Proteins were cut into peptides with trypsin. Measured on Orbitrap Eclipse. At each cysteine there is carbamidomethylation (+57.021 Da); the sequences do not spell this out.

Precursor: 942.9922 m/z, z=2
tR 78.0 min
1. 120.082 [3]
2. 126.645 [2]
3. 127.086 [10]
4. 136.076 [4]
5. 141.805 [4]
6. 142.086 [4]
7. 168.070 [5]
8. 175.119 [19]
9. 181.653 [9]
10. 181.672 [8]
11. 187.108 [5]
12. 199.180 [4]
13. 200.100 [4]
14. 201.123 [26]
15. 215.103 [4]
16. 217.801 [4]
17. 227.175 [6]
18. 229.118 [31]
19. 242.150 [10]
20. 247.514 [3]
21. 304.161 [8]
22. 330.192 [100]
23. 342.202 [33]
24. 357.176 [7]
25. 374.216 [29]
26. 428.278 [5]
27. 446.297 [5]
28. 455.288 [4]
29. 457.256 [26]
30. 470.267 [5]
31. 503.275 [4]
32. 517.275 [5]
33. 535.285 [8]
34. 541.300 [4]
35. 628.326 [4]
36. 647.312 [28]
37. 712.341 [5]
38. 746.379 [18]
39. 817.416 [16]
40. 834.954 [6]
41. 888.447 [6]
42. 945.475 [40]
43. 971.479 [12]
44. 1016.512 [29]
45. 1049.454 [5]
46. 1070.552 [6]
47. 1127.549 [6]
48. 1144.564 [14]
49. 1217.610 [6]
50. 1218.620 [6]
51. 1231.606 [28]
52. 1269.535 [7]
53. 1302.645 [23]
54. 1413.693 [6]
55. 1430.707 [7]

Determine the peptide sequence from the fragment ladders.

The precursor is at m/z 942.9922, its charge is 2+, and its neutral mass is 1883.970 Da.

y ions: C-terminus first, starting mass water plus a proton (19.018):
y1 175.119: +156.101 = R
y3 374.216: +199.097 = a gap that may be A + Q (this step gives no order)
y ion 647.312: +273.096 = a gap that may be C(+57.02) + L/I, or S + W (this step gives no order)
y ion 746.379: +99.067 = V
y ion 817.416: +71.037 = A
y ion 888.447: +71.031 = A
y ion 945.475: +57.028 = G
y ion 1016.512: +71.037 = A
y ion 1144.564: +128.052 = Q
y ion 1231.606: +87.042 = S
y ion 1302.645: +71.039 = A
y ion 1430.707: +128.062 = Q
Going from the last y ion to the whole peptide (MH+): 454.27 = a gap of unknown composition

b ions: N-terminus first, starting mass one proton (1.007):
b2 229.118: +228.111 = a gap that may be D + L/I, or E + V, or M + P (this step gives no order)
b3 342.202: +113.084 = L/I
b4 455.288: +113.086 = L/I

Partial sequence: <228.111>LLQASQAGAAV<273.096><199.097>R. Leu and Ile weigh the same, so both are written L.

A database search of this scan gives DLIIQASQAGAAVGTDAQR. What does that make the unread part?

DL accounts for the 228.111 gap (calc. 228.111).
GTD accounts for the 273.096 gap (calc. 273.096).
AQ accounts for the 199.097 gap (calc. 199.096).
Peptide mass: 1883.970 Da (calculated).

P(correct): 99%
Peak identities: [(175.119, "y(1) +R"), (374.216, "y(3) +AQ"), (647.312, "y(6) +GTD"), (746.379, "y(7) +V"), (817.416, "y(8) +A"), (888.447, "y(9) +A"), (945.475, "y(10) +G"), (1016.512, "y(11) +A"), (1144.564, "y(12) +Q"), (1231.606, "y(13) +S"), (1302.645, "y(14) +A"), (1430.707, "y(15) +Q"), (229.118, "b(2) +DL"), (342.202, "b(3) +I"), (455.288, "b(4) +I"), (1127.549, "y(12)-17"), (201.123, "a(2)"), (199.180, "LI-28 internal"), (227.175, "LI internal"), (242.150, "IQ internal")]